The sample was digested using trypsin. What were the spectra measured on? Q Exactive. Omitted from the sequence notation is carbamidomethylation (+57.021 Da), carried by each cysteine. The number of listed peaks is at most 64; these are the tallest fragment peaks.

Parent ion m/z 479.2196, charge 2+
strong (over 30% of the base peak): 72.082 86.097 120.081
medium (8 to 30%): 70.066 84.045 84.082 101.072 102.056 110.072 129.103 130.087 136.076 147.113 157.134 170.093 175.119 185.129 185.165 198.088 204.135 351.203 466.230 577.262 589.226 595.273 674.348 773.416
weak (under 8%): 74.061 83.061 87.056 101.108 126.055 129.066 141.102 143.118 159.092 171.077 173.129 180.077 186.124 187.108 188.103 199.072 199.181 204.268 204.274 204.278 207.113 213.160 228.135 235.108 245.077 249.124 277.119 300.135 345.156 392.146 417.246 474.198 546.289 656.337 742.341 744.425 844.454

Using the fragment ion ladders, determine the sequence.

The neutral mass of the precursor (m/z 479.2196, 2+) is 956.425 Da.

y ions: C-terminus first, starting mass water plus a proton (19.018):
y1 147.113: +128.095 = K
y2 204.135: +57.022 = G
y3 351.203: +147.068 = F
y4 466.230: +115.027 = D
y5 595.273: +129.043 = E
y6 742.341: +147.068 = F
Remainder from the last y ion to MH+: 215.09 = a mass that would fit N + T, or Q + S

The steps fix [gap 215.09]FEDFGK, where a mass stands for residues that they leave open.

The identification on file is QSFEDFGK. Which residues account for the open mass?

215.09 = QS (calculated 215.091)
Whole peptide: calculated 956.424 Da, measured 956.425.

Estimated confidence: very high, 99%
Peak identities: imm(E-H2O) = 84.045, imm(K-NH3) = 84.082, a1 = 101.072, imm(K) = 101.108, imm(E) = 102.056, imm(F) = 120.081, y1-H2O = 129.103, y1-NH3 = 130.087, y1 = 147.113, y2-H2O = 186.124, y2-NH3 = 187.108, a2 = 188.103, b2-H2O = 198.088, b2-NH3 = 199.072, y2 = 204.135, b3-H2O = 345.156, y3 = 351.203, int FED = 392.146, y4 = 466.230, b4-H2O = 474.198, y5-H2O = 577.262, b5-H2O = 589.226, y5 = 595.273, y6 = 742.341